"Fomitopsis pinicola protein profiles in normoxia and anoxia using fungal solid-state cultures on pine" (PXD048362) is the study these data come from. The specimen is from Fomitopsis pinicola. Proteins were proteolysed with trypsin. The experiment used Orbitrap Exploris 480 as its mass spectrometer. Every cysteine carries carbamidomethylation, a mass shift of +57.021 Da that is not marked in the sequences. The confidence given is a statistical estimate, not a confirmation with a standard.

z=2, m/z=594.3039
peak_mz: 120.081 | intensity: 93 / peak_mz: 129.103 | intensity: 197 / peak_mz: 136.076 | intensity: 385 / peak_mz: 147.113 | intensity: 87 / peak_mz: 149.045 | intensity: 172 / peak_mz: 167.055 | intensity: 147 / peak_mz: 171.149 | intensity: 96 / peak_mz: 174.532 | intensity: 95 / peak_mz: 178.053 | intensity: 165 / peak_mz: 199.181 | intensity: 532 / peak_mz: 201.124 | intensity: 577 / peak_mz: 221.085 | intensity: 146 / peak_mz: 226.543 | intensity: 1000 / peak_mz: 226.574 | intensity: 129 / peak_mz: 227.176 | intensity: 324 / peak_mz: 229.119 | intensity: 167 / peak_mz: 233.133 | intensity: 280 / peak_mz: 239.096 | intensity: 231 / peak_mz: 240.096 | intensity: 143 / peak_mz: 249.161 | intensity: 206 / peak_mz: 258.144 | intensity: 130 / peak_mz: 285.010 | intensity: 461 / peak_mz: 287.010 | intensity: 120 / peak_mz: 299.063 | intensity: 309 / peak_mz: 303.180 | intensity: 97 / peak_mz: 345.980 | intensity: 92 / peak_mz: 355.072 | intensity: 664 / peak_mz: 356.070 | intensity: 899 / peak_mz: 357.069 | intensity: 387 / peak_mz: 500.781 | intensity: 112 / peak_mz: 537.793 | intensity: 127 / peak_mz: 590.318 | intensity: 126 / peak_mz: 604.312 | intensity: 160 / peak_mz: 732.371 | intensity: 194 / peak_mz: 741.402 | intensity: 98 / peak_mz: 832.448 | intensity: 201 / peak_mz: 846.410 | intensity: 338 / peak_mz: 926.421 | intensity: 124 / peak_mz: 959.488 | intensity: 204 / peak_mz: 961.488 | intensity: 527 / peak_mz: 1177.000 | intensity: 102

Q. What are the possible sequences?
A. {"DILNQTAEQR": 0.99}

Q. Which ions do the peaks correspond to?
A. 201.12 (a2), 229.12 (b2), 303.18 (y2), 604.31 (y5), 732.37 (y6), 846.41 (y7), 959.49 (y8)

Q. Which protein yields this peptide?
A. MoaB/Mog domain-containing protein (FOMPIDRAFT_1025409, S8FD29, Fomitopsis schrenkii), residues 158 to 167.

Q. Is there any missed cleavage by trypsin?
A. There are none.

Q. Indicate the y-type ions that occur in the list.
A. y2, y5, y6, y7 and y8.

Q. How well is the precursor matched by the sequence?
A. The error is -0.8 ppm, given a calculated m/z of 594.3044.